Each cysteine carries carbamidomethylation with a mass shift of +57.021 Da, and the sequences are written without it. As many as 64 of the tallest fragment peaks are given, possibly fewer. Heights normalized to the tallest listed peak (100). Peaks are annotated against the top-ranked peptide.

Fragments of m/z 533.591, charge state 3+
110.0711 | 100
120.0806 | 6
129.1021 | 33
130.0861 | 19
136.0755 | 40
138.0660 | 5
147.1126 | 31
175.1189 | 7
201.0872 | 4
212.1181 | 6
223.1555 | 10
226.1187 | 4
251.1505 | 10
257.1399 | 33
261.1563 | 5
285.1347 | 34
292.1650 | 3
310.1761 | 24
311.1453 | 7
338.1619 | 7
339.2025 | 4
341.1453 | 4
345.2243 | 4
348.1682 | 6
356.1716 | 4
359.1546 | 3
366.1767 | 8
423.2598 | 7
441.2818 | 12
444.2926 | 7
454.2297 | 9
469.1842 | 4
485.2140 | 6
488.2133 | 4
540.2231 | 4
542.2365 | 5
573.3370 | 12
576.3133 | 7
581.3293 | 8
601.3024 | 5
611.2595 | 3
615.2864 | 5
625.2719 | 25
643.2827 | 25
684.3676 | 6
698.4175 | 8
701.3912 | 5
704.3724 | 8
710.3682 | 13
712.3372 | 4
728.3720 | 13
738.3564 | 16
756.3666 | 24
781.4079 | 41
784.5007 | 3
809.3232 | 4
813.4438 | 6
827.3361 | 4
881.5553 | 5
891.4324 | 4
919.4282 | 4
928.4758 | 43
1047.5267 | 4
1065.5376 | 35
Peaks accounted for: 175.1189 = y1+, 345.2243 = y3+, 444.2926 = y4+, 573.3370 = y5+, 701.3912 = y6+, 469.1842 = b4+, 540.2231 = b5+, 611.2595 = b6+, 827.3361 = b8+, 684.3676 = y6-NH3+, 809.3232 = b8-H2O+, 110.0711 = immonium H
Likeliest peptide: AMHEAASEAQEVVAR [0.99]
Elemental formula: C65H107N21O24S
Theoretical neutral mass: 1597.7519 Da
Intensity explained: 20%
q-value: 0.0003
Residues whose order the peaks leave open: A1-E4, S7-E8, V13-A14
Likely interfering peptide: HFAEGTLYK (2+), giving 147.1126 = y1+, 285.1347 = b2+, 310.1761 = y2+, 356.1716 = b3+, 423.2598 = y3+, 485.2140 = b4+, 542.2365 = b5+, 581.3293 = y5+, 643.2827 = b6+, 710.3682 = y6+, 756.3666 = b7+, 781.4079 = y7+, 919.4282 = b8+, 928.4758 = y8+

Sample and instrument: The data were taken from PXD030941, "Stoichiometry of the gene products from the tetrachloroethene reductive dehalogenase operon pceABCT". Proteins were subjected to digestion with trypsin. Instrument | Orbitrap Exploris 480.